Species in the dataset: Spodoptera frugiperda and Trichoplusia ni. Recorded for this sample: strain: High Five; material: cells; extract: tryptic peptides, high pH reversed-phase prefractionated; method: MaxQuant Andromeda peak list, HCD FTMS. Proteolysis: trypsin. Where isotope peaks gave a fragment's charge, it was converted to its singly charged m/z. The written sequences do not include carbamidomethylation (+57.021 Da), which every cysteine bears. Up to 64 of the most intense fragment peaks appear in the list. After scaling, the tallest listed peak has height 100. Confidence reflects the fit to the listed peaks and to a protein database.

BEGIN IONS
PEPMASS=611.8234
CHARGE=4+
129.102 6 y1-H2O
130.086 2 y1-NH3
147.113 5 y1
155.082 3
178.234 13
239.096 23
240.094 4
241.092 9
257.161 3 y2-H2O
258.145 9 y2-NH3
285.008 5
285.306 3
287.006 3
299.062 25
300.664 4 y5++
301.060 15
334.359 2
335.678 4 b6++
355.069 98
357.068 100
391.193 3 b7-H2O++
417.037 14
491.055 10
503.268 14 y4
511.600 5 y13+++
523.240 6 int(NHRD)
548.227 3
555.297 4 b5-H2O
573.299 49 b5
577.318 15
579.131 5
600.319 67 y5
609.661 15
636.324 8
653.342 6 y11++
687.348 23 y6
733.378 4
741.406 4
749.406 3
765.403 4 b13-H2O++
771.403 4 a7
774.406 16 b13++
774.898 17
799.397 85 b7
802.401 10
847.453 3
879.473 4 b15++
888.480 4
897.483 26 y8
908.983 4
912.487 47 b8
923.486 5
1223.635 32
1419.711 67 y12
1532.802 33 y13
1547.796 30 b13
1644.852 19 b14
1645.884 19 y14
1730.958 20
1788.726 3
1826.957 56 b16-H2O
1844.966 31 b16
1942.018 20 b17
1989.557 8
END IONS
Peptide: LRDTSPELINHRDPLSPPMQK
Assignment confidence: confident
Formula: C105H174N32O33S
Calculated monoisotopic mass: 2443.2642 Da
Precursor error: +0.1 ppm
Share of listed intensity explained: 58%
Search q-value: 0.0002
Species: Trichoplusia ni
Observed mass: 2443.264 Da
Residues the ladder does not order: L1-S5, H11-D13, P18-Q20